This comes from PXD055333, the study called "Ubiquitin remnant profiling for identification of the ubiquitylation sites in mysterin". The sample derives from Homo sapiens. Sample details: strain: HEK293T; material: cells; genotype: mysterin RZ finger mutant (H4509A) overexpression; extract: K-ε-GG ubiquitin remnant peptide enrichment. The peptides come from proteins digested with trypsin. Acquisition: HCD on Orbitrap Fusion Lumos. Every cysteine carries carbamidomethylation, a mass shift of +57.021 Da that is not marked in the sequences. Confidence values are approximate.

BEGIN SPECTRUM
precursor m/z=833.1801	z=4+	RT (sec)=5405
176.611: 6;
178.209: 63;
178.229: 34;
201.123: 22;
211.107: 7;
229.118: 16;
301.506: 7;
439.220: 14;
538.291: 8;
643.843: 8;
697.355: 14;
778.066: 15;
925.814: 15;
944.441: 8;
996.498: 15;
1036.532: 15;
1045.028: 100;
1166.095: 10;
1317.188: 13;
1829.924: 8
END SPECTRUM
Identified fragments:
y18^2: 996.498
y19^2: 1045.028
y20^2: 1166.095
b2: 229.118
y19-NH3^2: 1036.532
b2-H2O: 211.107
b4-H2O: 439.220
b5-H2O: 538.291
a2: 201.123
Proposed peptides:
- EVLDVAAGMIK(+114.04)PGVTTEEIDHAVHLACIAR (about even)
Precursor neutral mass: 3328.691 Da